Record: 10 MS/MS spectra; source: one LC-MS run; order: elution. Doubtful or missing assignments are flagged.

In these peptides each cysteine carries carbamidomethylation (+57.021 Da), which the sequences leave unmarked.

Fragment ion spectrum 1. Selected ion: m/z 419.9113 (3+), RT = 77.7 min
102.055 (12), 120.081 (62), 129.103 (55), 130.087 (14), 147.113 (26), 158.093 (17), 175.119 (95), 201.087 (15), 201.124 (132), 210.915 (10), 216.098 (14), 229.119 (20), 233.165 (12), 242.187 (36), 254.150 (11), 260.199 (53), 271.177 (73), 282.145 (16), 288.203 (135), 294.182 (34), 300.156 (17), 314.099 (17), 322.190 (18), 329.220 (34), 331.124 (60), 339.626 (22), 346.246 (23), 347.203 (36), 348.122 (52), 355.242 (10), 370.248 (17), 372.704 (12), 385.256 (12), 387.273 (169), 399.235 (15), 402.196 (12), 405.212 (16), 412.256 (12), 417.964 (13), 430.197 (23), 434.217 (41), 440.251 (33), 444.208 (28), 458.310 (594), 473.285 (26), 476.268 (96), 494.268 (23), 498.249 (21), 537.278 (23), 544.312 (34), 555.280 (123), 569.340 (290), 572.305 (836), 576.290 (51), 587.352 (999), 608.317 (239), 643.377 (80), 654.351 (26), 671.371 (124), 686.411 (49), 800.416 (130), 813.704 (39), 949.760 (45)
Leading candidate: KLSQDVEAVLR
Conf.: near certain
Formula: C54H96N16O18 | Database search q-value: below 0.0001 | Source protein: FUSE-binding protein 2 / KH-type splicing regulatory protein (BN1205_037620, B6KT44) | Order taken from the database: K1-L2, Q4-D5
Labelled peaks:
102.06	immonium E
158.09	y1-NH3
175.12	y1
201.09	internal-EA
201.12	internal-LS
216.10	internal-SQ
229.12	internal-VE
242.19	b2
271.18	y2-NH3
282.15	internal-VEA-H2O
288.20	y2
294.18	y5^2
300.16	internal-VEA
329.22	b3
331.12	internal-SQD
370.25	y3-NH3
387.27	y3
430.20	internal-SQDV
440.25	b4-NH3
444.21	internal-LSQD
458.31	y4
544.31	a5
555.28	b5-NH3
569.34	y5-H2O
572.31	b5
587.35	y5
643.38	a6
654.35	b6-NH3
671.37	b6
800.42	b7

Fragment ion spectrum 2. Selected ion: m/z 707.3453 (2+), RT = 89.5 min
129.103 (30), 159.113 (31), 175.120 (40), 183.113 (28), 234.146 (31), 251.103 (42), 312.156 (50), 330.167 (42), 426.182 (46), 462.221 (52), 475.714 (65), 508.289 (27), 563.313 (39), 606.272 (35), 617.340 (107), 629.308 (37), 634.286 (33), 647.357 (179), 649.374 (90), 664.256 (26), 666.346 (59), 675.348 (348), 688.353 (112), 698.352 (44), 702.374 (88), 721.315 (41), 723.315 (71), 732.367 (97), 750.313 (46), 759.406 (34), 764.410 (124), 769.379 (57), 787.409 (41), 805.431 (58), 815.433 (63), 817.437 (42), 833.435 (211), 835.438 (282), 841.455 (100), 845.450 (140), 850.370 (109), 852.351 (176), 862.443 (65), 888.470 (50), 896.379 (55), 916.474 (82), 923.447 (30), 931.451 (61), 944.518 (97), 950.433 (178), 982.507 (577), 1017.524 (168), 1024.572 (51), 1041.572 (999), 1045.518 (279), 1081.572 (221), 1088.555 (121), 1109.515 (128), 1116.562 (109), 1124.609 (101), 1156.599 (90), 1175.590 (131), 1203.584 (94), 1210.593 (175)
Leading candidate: RFTIEWM[Oxidation]EASK
Conf.: very likely
Formula: C63H96N16O19S | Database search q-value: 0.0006 | Source protein: Cg8 family protein (BN1205_072080, B9PLQ5) | Order taken from the database: R1-I4, M7-E8
Labelled peaks:
129.10	y1-H2O
234.15	y2
634.29	b10^2
647.36	b5
675.35	precursor-CH4SO^2
698.35	precursor-H2O^2
750.31	y6-NH3
815.43	b6-H2O
833.44	b6
896.38	y7
916.47	b7-CH4SO
1045.52	b8-CH4SO
1109.52	b8
1203.58	b10-CH4SO

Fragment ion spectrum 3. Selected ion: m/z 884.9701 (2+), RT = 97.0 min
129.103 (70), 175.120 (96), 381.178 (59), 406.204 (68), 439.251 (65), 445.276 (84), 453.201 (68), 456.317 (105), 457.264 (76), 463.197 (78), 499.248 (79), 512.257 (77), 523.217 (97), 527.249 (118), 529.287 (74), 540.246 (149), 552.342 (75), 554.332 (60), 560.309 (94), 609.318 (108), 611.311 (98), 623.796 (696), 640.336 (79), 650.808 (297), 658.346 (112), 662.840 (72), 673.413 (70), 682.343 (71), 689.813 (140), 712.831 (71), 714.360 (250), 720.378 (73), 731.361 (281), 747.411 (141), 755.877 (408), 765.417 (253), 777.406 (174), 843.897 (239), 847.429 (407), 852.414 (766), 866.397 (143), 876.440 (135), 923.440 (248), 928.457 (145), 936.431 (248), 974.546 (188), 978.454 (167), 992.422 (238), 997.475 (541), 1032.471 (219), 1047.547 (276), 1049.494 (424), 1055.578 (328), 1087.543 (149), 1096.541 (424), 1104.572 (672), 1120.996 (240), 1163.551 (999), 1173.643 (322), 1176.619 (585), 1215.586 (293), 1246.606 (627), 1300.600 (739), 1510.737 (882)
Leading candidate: KPQSICPADVIDVAQK
Conf.: very likely
Formula: C76H129N21O25S | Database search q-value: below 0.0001 | Source protein: CRAL/TRIO domain-containing protein (BN1205_046030, B9QFN3) | Order taken from the database: K1-I5, P7-D9, V13-K16
Labelled peaks:
129.10	y1-H2O
445.28	y4
499.25	b9^2
554.33	b5
560.31	y5
662.84	b12^2
714.36	b6
876.44	precursor-NH3^2
997.48	b9
1055.58	y10
1096.54	b10
1215.59	y11

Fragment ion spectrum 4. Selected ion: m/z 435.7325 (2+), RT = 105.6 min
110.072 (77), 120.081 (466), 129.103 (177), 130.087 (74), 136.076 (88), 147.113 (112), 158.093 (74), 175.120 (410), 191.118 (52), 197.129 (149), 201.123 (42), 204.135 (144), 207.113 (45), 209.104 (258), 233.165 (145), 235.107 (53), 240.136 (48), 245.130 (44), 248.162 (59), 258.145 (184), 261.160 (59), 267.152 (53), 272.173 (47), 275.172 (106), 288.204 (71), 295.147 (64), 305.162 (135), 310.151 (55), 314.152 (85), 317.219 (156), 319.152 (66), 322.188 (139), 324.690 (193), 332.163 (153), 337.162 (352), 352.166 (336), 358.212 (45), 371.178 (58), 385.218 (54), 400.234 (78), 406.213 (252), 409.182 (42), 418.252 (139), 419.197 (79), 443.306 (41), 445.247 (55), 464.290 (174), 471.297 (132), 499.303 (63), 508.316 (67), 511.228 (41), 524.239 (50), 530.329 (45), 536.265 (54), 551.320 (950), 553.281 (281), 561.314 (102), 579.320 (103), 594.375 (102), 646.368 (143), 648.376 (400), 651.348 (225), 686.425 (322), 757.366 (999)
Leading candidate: IGFFMQK
Conf.: near certain
Formula: C42H63N9O9S | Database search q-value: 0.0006 | Source protein: Putative transmembrane protein (BN1205_075640, B6KBB2) | Order taken from the database: G2-F3
Labelled peaks:
120.08	immonium F
129.10	y1-H2O
130.09	y1-NH3
147.11	y1
258.15	y2-NH3
275.17	y2
352.17	internal-GFF
406.21	y3
553.28	y4
757.37	y6

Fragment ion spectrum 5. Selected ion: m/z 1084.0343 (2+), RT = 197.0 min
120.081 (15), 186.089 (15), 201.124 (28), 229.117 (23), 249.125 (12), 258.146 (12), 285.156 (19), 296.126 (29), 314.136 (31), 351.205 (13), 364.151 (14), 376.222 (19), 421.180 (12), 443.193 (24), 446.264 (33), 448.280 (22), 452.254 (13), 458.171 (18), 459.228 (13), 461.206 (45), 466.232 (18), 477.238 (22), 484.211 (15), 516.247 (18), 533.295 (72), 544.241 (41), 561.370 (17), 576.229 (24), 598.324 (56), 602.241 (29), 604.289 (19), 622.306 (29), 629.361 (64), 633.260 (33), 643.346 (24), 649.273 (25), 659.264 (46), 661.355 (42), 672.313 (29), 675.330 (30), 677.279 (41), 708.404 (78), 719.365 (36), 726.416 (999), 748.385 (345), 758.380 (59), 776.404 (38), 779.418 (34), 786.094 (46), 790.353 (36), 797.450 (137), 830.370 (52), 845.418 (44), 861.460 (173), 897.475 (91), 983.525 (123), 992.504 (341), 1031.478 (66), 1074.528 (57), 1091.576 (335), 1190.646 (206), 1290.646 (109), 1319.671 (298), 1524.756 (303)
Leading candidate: DIFTGDQAEVVMISQSGIEK
Conf.: near certain
Formula: C93H151N23O34S | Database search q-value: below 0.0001 | Order taken from the database: D1-I2, F3-T4, G5-D6, Q7-A8, G17-K20
Labelled peaks:
120.08	immonium F
201.12	a2
229.12	b2
249.13	internal-FT
258.15	y2-H2O
446.26	y4
459.23	b4-H2O
477.24	b4
516.25	b5-H2O
533.30	y5
643.35	y6-H2O
649.27	b6
661.36	y6
748.39	y7
830.37	b8-H2O
861.46	y8
992.50	y9
1091.58	y10
1190.65	y11
1319.67	y12

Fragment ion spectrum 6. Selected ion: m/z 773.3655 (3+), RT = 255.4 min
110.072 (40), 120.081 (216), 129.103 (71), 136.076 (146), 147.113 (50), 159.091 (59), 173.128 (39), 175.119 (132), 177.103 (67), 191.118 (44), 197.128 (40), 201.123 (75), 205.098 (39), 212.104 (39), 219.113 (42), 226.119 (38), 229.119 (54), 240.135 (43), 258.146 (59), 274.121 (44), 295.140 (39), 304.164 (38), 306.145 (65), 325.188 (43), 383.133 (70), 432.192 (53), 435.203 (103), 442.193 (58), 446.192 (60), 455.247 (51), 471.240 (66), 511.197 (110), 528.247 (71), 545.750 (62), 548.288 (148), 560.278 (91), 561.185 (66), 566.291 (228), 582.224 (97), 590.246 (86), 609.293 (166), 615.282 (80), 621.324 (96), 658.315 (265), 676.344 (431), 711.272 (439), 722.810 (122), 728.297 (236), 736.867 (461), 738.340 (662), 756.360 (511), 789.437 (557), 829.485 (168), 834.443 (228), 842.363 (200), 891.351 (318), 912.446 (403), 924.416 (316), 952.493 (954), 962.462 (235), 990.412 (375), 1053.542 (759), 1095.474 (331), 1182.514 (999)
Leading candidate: AFSLGFTANNLSGNWGDYIDR
Conf.: very likely
Formula: C104H148N28O33 | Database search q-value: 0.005 | Source protein: Uncharacterized protein (BN1205_089150, B9Q1K1) | Order taken from the database: A1-F2, L4-L11, G13-N14, G16-D17, Y18-D20
Labelled peaks:
120.08	immonium F
136.08	immonium Y
159.09	immonium W
175.12	y1
191.12	a2
219.11	b2
240.14	internal-SLG-H2O
258.15	internal-SLG
306.15	b3
548.29	y4-H2O
566.29	y4
738.34	y6
924.42	y7
1095.47	y9
1182.51	y10
Likely also present: GFFDPNTEENLTYLQLMER (3+, m/z 773.03): b2 205.10, y3 435.20, y5 676.34, y7 952.49, y8 1053.54

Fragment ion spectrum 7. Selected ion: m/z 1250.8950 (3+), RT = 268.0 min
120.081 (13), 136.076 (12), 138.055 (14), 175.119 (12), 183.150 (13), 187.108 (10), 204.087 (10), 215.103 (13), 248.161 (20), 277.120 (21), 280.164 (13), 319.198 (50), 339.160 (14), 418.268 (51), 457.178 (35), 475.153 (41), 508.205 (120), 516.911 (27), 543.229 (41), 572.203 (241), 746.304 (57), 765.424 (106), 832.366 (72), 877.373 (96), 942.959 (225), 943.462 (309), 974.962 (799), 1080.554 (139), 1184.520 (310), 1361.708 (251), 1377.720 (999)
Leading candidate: DVFTGDELCSDSYAELPPM[Oxidation]DDPSLSEVAFEVATK
Conf.: toss-up
Labelled peaks:
120.08	immonium F
136.08	immonium Y
187.11	a2
215.10	b2
248.16	y2
277.12	internal-FE
319.20	y3
418.27	y4
457.18	internal-PPM[Oxidation]D
475.15	internal-PM[Oxidation]DD
572.20	internal-PPM[Oxidation]DD
746.30	b7-H2O
765.42	y7
974.96	y18^2
1080.55	y10
1377.72	y13

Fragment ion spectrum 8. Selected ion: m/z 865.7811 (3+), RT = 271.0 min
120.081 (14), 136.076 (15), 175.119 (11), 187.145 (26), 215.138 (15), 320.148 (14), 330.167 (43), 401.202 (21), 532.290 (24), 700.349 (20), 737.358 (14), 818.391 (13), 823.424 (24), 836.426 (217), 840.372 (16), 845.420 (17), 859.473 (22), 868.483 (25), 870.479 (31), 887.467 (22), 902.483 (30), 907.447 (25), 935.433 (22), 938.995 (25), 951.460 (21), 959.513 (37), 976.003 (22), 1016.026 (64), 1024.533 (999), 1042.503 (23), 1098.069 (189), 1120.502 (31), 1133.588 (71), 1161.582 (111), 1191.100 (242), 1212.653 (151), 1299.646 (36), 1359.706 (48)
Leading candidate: TLDAFPFSASLQRPLDSGLEFAGR
Conf.: very likely
Formula: C117H179N31O36 | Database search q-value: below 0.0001 | Source protein: Uncharacterized protein (TGRH88_024540, A0A7J6KAQ2) | Order taken from the database: T1-L2, S8-A9, S10-R13, P14-L15, S17-G23
Labelled peaks:
120.08	immonium F
175.12	y1
187.15	a2
215.14	b2
330.17	b3
401.20	b4
823.42	y15^2
836.43	y8
902.48	y17^2
951.46	y9
976.00	y18^2
1016.03	y19-NH3^2
1024.53	y19^2
1098.07	y20^2
1133.59	y21^2
1161.58	y11
1191.10	y22^2

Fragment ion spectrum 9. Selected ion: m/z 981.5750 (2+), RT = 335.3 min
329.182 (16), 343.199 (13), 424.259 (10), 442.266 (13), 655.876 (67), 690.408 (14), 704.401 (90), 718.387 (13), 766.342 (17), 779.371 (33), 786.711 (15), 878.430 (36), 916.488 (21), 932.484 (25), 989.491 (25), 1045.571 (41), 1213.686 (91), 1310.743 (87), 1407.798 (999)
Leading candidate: LSAAVLPPPVSLVASALGSGR
Conf.: very likely
Formula: C88H152N24O26 | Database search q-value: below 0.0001 | Source protein: WD domain, G-beta repeat-containing protein (BN1205_100150, B6K9H0) | Order taken from the database: L1-A4, P9-V13, A14-R21
Labelled peaks:
329.18	internal-SAAV
343.20	b4
424.26	b5-H2O
442.27	b5
655.88	y14^2
704.40	y15^2
718.39	y8
1213.69	y13
1310.74	y14
1407.80	y15

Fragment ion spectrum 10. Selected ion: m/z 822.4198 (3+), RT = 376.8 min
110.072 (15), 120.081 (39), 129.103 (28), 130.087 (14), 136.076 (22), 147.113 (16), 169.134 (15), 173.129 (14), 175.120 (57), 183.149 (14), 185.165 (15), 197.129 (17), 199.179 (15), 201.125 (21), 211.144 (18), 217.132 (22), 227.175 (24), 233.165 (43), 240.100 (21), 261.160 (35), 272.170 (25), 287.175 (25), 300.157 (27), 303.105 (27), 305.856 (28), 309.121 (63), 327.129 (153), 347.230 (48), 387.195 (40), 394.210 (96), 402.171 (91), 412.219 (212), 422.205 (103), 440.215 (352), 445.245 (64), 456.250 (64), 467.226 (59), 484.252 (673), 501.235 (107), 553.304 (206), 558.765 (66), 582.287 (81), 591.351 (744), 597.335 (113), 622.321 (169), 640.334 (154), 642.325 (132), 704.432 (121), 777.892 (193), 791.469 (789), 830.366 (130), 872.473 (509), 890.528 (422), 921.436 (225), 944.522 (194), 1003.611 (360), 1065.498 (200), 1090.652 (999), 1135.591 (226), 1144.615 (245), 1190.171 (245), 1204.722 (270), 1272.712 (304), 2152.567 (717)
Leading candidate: LFGGDTSTAAIEM[Oxidation]VLAQFLPPDR
Conf.: very likely
Formula: C110H173N27O35S | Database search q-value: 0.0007 | Source protein: Uncharacterized protein (BN1205_057550, V4YPS5) | Order taken from the database: L1-F2, G3-A10, I11-A16, Q17-F18, P21-D22
Labelled peaks:
120.08	immonium F
175.12	y1
233.17	a2
261.16	b2
387.20	y3
467.23	y4-NH3
484.25	y4
597.34	y5
872.47	y7
921.44	b10

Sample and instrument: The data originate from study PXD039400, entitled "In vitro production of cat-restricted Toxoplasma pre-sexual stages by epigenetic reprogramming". The study covers Homo sapiens and Toxoplasma gondii RH. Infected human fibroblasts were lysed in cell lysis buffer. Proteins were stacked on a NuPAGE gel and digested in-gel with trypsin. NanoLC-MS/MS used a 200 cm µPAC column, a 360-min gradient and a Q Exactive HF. Sample conditions: strain: RH AP2XII-1 mAID / AP2XI-2 mAID; material: infected human foreskin fibroblast cells; genotype: AP2XII-1 and AP2XI-2 conditional double knockdown (auxin-inducible degron); treatment: indole-3-acetic acid (AP2 depletion); time: 48 h; medium: DMEM with 10% fetal bovine serum. Cleaved with trypsin. Note that the instrument was Q Exactive HF.